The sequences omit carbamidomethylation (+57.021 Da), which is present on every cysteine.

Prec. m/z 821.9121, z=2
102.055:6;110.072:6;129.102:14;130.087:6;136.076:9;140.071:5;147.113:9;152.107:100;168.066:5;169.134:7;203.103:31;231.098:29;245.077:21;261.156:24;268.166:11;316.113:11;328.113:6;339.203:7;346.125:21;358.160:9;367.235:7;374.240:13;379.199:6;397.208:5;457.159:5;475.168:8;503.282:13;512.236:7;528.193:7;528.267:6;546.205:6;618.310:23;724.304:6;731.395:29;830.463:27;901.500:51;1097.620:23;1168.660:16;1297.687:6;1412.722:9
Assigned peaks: 147.113 y1 +K | 261.156 y2 +N | 374.240 y3 +L | 503.282 y4 +E | 618.310 y5 +D | 731.395 y6 +L | 830.463 y7 +V | 901.500 y8 +A | 1097.620 y9 +K(cr) | 1168.660 y10 +A | 1412.722 y12 +DE | 231.098 b2 +TE | 346.125 b3 +D | 475.168 b4 +E | 546.205 b5 +A | 129.102 y1-H2O | 130.087 y1-NH3 | 328.113 b3-H2O | 457.159 b4-H2O | 528.193 b5-H2O | 203.103 a2 | 245.077 internal-ED | 268.166 internal-AK(cr) | 316.113 internal-DEA | 339.203 internal-AK(cr)A | 358.160 internal-LDE | 367.235 internal-K(cr)AV | 379.199 internal-EAK(cr)-H2O | 397.208 internal-EAK(cr) | 512.236 internal-DEAK(cr) | 102.055 imm(E)
Candidates:
1. TEDEAK(cr)AVLDELNK | confident
Molecular formula: C70H115N17O28
Calculated mass: 1641.8097 Da
Mass error: -0.1 ppm
Cleavages seen: 12 of 13
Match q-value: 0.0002
Neutral mass: 1641.810 Da
Stretches of unproven order: T1-E2

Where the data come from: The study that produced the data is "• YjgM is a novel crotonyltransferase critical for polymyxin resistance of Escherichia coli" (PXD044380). Derived from Escherichia coli. The sample: material: whole-cell protein; genotype: wild type; extract: crotonyl-lysine peptide enrichment. The proteins had been digested by trypsin. The fragmentation method was HCD, and the measurements were made on Q Exactive.